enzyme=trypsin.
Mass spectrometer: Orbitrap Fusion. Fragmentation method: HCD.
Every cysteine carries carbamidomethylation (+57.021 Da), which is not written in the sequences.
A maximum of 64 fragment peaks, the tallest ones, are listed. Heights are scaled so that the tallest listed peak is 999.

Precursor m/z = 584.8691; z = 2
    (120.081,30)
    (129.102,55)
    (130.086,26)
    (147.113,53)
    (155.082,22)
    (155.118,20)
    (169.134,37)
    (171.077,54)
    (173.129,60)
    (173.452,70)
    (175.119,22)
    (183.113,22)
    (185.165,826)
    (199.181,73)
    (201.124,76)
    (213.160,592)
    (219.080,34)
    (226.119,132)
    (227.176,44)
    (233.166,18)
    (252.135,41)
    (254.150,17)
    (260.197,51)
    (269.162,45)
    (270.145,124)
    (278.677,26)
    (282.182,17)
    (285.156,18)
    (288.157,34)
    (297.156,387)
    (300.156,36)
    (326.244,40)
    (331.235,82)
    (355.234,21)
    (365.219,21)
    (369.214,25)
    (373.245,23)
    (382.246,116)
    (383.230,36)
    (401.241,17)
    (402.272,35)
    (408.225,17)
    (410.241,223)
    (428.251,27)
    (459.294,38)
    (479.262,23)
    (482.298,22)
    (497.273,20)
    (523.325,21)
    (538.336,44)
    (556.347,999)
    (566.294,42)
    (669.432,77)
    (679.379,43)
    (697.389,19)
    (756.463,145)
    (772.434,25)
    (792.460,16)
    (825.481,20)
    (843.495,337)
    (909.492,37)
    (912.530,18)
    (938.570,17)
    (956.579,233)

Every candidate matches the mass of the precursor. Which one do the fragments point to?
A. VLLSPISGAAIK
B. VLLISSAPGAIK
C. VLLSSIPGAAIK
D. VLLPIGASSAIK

C

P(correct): 99%
Fragment assignments: y1-H2O 129.102 | y1-NH3 130.086 | y1 147.113 | int(PG) 155.082 | int(LS-CO) 173.129 | int(LS-H2O) 183.113 | a2 185.165 | int(LL-CO) 199.181 | int(LS) 201.124 | b2 213.160 | int(PGA) 226.119 | int(LL) 227.176 | y2 260.197 | int(LSS-H2O) 270.145 | y6^2+ 278.677 | int(LSS) 288.157 | int(PGAA) 297.156 | b3 326.244 | y3 331.235 | int(LLSS) 401.241 | y4 402.272 | int(PGAAI) 410.241 | y5 459.294 | b5-H2O 482.298 | y6 556.347 | y7 669.432 | y8 756.463 | y9-H2O 825.481 | y9 843.495 | y10-H2O 938.570 | y10 956.579